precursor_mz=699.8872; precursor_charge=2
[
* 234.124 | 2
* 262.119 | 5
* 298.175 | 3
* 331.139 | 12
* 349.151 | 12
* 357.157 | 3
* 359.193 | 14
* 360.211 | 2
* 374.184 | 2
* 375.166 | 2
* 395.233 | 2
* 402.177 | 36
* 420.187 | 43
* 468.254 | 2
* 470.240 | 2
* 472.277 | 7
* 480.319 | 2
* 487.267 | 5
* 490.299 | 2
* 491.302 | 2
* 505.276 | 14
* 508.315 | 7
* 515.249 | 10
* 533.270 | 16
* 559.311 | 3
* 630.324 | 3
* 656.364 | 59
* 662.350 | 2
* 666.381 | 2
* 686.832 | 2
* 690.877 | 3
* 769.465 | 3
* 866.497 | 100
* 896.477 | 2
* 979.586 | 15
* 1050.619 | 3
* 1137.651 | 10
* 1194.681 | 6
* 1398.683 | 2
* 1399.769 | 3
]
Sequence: (cam)-FGSAIPIPSLPDK (90%)
Chemical formula: C65H103N15O19
Calculated monoisotopic mass: 1397.7555 Da
Bonds covered: 11 of 12
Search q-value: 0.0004
From protein: Sorting nexin-9 (Snx9, Q91VH2)
Organism: Mus musculus
Neutral mass: 1397.760 Da
What each peak is:
234.124  a(2)
262.119  b(2)
298.175  int. IPS
331.139  b(3)-H2O
349.151  b(3)
359.193  y(3)
402.177  b(4)-H2O
420.187  b(4)
472.277  y(4)
490.299  y(9)++
505.276  a(5)
508.315  int. PIPSL
533.270  b(5)
559.311  y(5)
630.324  b(6)
656.364  y(6)
690.877  parent-H2O++
866.497  y(8)
979.586  y(9)
1050.619  y(10)
1137.651  b(11)
1194.681  y(12)

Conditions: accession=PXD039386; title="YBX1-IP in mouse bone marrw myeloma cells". Species of origin: Mus musculus. Cell lysis, YBX1 immunoprecipitation, SDS-PAGE, in-gel reduction (DTT), alkylation (iodoacetamide) and trypsin digestion, peptide extraction with acetonitrile/formic acid; LC-MS/MS on Q Exactive HF. The sample: material: bone marrow myeloma cells; treatment: immunoprecipitation with anti-YBX1 antibody; extract: YBX1 immunoprecipitate, in-gel trypsin digest. Proteins were digested with trypsin. MS instrument: Q Exactive HF | fragmentation: CID.